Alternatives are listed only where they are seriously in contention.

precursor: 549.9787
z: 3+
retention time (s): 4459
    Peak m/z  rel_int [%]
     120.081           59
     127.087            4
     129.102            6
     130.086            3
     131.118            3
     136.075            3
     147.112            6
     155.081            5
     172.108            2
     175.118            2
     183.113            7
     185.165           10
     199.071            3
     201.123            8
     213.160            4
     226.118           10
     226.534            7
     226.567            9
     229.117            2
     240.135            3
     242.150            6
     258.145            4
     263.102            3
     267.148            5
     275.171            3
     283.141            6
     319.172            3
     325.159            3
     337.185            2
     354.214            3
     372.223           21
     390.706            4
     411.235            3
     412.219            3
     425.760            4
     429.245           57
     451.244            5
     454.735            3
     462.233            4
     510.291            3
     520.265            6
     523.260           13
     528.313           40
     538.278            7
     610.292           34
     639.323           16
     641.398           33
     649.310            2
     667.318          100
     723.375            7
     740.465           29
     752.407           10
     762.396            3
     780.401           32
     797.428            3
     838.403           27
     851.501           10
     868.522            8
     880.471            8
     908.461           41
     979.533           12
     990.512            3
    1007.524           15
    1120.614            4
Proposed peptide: RFFSEIQVLVGPQK, probability 0.99
Theoretical neutral mass: 1646.9144 Da
Precursor mass error: -0.1 ppm
Cleavages seen: 11 of 13
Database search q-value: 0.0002
Source protein: Glutamate dehydrogenase (CBS1_04315, A0ABX5QRC7)
Residues: 135-148
Order not shown by the fragments: R1-F3
Assignments:
120.08	imm(F)
127.09	GP-28 internal
129.10	y1-18
130.09	y1-17
147.11	y1
155.08	GP internal
185.17	VL-28 internal
213.16	VL internal
226.12	PQ internal
242.15	IQ internal
258.15	y2-17
275.17	y2
283.14	GPQ internal
325.16	b5-18(2+)
354.21	y3-18
372.22	y3
390.71	b6(2+)
411.24	y4-18
412.22	y4-17
429.25	y4
451.24	b3
454.74	b7(2+)
520.27	b4-18
528.31	y5
538.28	b4
639.32	a5
641.40	y6
649.31	b5-18
667.32	b5
740.47	y7
752.41	a6
762.40	b6-18
780.40	b6
851.50	y8-17
868.52	y8
880.47	a7
908.46	b7
979.53	a8
1007.52	b8
1120.61	b9

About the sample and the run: Species: Fervidobacterium changbaicum. Cleavage enzyme: trypsin. The data come from Orbitrap Exploris 480.